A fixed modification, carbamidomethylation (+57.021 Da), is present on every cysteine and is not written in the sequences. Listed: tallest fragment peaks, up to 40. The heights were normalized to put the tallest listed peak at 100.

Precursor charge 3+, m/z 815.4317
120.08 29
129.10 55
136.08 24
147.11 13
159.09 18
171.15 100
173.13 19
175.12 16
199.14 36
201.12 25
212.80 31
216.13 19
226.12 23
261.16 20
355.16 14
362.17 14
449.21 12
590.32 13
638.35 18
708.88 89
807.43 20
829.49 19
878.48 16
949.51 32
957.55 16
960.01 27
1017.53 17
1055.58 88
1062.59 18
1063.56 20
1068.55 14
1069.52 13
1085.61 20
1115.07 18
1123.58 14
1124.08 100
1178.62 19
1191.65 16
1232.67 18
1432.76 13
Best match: VVGGVDVRPNSWP[+15.9949]WQISLQYK
Confidence in the match: doubtful
Runners-up: VVGGVDVRPNSWPW[+15.9949]QISLQYK, doubtful
Too few site-determining ions to place the modification firmly.
Measured neutral mass: 2443.273 Da
Annotated peaks for the first candidate:
120.08 29 n/a
129.10 55 y(1)-H2O
136.08 24 imm Y
147.11 13 y(1)
159.09 18 imm W
171.15 100 a(2)
173.13 19 n/a
175.12 16 n/a
199.14 36 b(2)
201.12 25 n/a
212.80 31 n/a
216.13 19 n/a
226.12 23 n/a
261.16 20 n/a
355.16 14 n/a
362.17 14 n/a
449.21 12 n/a
590.32 13 n/a
638.35 18 y(5)
708.88 89 n/a
807.43 20 n/a
829.49 19 n/a
878.48 16 n/a
949.51 32 n/a
957.55 16 n/a
960.01 27 n/a
1017.53 17 n/a
1055.58 88 n/a
1062.59 18 n/a
1063.56 20 b(11)-NH3
1068.55 14 n/a
1069.52 13 n/a
1085.61 20 n/a
1115.07 18 n/a
1123.58 14 y(19)(2+)
1124.08 100 n/a
1178.62 19 y(9)
1191.65 16 n/a
1232.67 18 n/a
1432.76 13 n/a

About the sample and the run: The sample under study is from Danio rerio. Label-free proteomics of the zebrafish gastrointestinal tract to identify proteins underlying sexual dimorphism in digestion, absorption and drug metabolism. Recorded for this sample: material: gastrointestinal tract. Proteolysis was carried out with trypsin. Note that the data were acquired on Q Exactive HF with HCD fragmentation.